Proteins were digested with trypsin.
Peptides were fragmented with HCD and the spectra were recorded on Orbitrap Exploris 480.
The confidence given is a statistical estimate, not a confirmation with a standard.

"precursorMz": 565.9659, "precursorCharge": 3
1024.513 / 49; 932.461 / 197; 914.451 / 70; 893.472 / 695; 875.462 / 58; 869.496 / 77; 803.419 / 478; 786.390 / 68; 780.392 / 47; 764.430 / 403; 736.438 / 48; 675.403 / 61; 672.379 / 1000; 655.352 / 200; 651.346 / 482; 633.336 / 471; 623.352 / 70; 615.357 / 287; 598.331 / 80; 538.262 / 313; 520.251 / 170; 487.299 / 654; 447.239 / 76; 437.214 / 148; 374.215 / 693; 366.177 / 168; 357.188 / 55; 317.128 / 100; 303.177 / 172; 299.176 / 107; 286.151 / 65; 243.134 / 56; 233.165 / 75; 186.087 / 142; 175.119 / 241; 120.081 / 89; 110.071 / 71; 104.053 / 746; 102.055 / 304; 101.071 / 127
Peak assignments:
  175.119 y1+ +R
  303.177 y2+ +Q
  374.215 y3+ +A
  487.299 y4+ +L
  615.357 y5+ +Q
  672.379 y6+ +G
  803.419 y7+ +M
  932.461 y8+ +E
  366.177 b3+ +DLH
  437.214 b4+ +A
  538.262 b5+ +T
  651.346 b6+ +L
  764.430 b7+ +L
  893.472 b8+ +E
  447.239 b8++
  1024.513 b9+ +M
  286.151 y2-NH3+
  357.188 y3-NH3+
  598.331 y5-NH3+
  655.352 y6-NH3+
  786.390 y7-NH3+
  914.451 y8-H2O+
  520.251 b5-H2O+
  633.336 b6-H2O+
  875.462 b8-H2O+
  623.352 a6+
  736.438 a7+
  186.087 internal-GQ
  243.134 internal-LE
  317.128 internal-MGQ
  101.071 immonium Q
  102.055 immonium E
  104.053 immonium M
  110.071 immonium H
Call: DLHATLLEMGQLAQR
Confidence in the match: 99%
Competing matches: none close
PTMs: none
Formula: C72H122N22O23S
Precursor mass error: -0.9 ppm
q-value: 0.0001
Neutral mass: 1694.876 Da
Residues whose order the peaks leave open: D1-H3